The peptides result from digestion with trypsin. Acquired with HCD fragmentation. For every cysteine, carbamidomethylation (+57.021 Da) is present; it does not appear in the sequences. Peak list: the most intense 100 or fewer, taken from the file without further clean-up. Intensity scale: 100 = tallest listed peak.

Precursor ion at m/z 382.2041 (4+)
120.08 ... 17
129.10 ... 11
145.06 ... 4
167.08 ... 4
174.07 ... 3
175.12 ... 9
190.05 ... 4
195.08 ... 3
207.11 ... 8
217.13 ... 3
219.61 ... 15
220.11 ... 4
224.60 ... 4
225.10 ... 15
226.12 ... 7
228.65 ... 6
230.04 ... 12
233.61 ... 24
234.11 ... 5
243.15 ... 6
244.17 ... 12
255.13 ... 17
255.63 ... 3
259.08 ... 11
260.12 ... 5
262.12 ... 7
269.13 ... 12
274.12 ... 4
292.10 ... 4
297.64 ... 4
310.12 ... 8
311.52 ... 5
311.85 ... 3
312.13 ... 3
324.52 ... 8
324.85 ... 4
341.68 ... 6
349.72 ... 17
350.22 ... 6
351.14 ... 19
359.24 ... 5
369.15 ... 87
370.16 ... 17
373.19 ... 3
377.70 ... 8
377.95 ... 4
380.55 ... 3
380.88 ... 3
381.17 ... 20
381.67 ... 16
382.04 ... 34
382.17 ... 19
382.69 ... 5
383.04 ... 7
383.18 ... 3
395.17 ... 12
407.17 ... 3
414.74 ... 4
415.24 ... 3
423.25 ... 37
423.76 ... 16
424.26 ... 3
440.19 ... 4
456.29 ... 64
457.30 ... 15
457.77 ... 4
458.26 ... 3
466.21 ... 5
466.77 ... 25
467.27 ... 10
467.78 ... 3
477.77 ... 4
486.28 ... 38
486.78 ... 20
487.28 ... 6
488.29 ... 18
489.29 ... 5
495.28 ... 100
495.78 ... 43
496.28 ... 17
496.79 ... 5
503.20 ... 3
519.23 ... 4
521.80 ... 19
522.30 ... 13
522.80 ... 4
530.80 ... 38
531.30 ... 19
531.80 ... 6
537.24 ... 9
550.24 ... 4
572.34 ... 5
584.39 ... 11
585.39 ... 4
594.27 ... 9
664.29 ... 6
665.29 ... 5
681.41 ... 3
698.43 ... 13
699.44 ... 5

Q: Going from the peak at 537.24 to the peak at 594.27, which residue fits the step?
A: With a residue mass of 57.02, glycine (G) matches the gap of 57.03.

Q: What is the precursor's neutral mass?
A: Computed: 1524.787 Da. Method: (m/z − 1.00728) × 4.

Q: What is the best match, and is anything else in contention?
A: SHSGPAGSFNKPAIR (prob. 99%)

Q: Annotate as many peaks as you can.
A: 175.12 = y1, 359.24 = y3, 456.29 = y4, 228.65 = y4^2, 584.39 = y5, 698.43 = y6, 349.72 = y6^2, 423.25 = y7^2, 466.77 = y8^2, 311.52 = y8^3, 495.28 = y9^2, 530.80 = y10^2, 225.10 = b2, 312.13 = b3, 369.15 = b4, 466.21 = b5, 233.61 = b5^2, 537.24 = b6, 269.13 = b6^2, 594.27 = b7, 297.64 = b7^2, 681.41 = y6-NH3, 414.74 = y7-NH3^2, 457.77 = y8-H2O^2, 458.26 = y8-NH3^2, 486.28 = y9-H2O^2, 521.80 = y10-H2O^2, 351.14 = b4-H2O, 224.60 = b5-H2O^2, 519.23 = b6-H2O, 260.12 = b6-H2O^2, 377.70 = precursor-H2O^4, 377.95 = precursor-NH3^4, 145.06 = int. SG, 226.12 = int. GPA, 243.15 = int. NK, 262.12 = int. FN, 120.08 = immonium F, 234.11 = b5^2 M+1, 311.85 = y8^3 M+1, 350.22 = y6^2 M+1, 370.16 = b4 M+1, 415.24 = y7-NH3^2 M+1, 423.76 = y7^2 M+1, 424.26 = y7^2 M+2, 457.30 = y4 M+1, 467.27 = y8^2 M+1, 467.78 = y8^2 M+2, 486.78 = y9-H2O^2 M+1, 487.28 = y9-H2O^2 M+2, 495.78 = y9^2 M+1, 496.28 = y9^2 M+2, 496.79 = y9^2 M+3, 522.30 = y10-H2O^2 M+1, 522.80 = y10-H2O^2 M+2, 531.30 = y10^2 M+1, 531.80 = y10^2 M+2, 585.39 = y5 M+1, 699.44 = y6 M+1

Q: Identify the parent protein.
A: ERBB receptor feedback inhibitor 1 (ERRFI1, Q9UJM3), residues 249 to 263.

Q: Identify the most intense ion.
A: The signal at m/z 495.28 corresponds to y9^2, namely the last 9 residues (GSFNKPAIR), charge 2+.

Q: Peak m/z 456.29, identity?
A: The identity of the m/z 456.29 peak is y4: the last 4 residues (PAIR), charge 1+.